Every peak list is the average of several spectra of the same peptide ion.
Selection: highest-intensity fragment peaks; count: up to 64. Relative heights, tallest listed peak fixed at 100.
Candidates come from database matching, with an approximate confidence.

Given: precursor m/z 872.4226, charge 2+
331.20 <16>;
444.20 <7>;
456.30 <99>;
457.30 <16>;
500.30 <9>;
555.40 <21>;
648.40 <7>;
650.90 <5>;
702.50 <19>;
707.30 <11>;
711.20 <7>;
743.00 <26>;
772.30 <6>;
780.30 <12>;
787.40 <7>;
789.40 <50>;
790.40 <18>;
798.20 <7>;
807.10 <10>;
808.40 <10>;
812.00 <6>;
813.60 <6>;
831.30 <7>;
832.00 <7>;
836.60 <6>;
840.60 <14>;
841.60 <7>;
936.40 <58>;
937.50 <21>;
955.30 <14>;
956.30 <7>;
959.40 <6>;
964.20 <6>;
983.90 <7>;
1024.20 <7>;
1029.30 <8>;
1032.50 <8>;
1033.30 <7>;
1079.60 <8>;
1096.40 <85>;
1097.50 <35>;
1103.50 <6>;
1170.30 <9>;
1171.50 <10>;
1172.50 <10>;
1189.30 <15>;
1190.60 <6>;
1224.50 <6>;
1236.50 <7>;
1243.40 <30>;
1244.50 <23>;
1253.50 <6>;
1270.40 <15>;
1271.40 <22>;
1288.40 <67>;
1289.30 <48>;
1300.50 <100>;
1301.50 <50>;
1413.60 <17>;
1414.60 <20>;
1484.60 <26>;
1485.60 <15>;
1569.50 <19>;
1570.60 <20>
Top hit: MQALGFC[Carbamidomethyl]FSM[Oxidation]VPAIR (confidence 99%)
PTMs: carbamidomethylation on C7 and oxidation on M10
Share of listed intensity explained: 85%
Cleavages seen: 12 of 14
Source protein: PTS system mannose-specific EIID component (manZ, P69805)
Protein positions: 37-51
Organism: Escherichia coli
Residues the ladder does not order: P12-I14
Peaks accounted for: 331.20 -> b3+, 444.20 -> b4+, 456.30 -> y4+, 457.30 -> y4+ isotope, 555.40 -> y5+, 648.40 -> b6+, 650.90 -> y11++, 702.50 -> y6+, 707.30 -> y12++, 743.00 -> y13++, 772.30 -> y7-NH3+, 780.30 -> a7+, 789.40 -> y7+, 790.40 -> y7+ isotope, 807.10 -> y14++, 808.40 -> b7+, 936.40 -> y8+, 937.50 -> y8+ isotope, 955.30 -> b8+, 956.30 -> b8+ isotope, 1024.20 -> b9-H2O+, 1096.40 -> y9+, 1097.50 -> y9+ isotope, 1171.50 -> b10-H2O+, 1172.50 -> b10-NH3+, 1189.30 -> b10+, 1243.40 -> y10+, 1244.50 -> y10+ isotope, 1270.40 -> b11-H2O+, 1271.40 -> b11-NH3+, 1288.40 -> b11+, 1289.30 -> b11+ isotope, 1300.50 -> y11+, 1301.50 -> y11+ isotope, 1413.60 -> y12+, 1484.60 -> y13+, 1485.60 -> y13+ isotope, 1569.50 -> b14+, 1570.60 -> b14+ isotope

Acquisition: Source species: Escherichia coli. Fragmentation mode: CID. The fragment scans are low resolution (about ±0.5 m/z).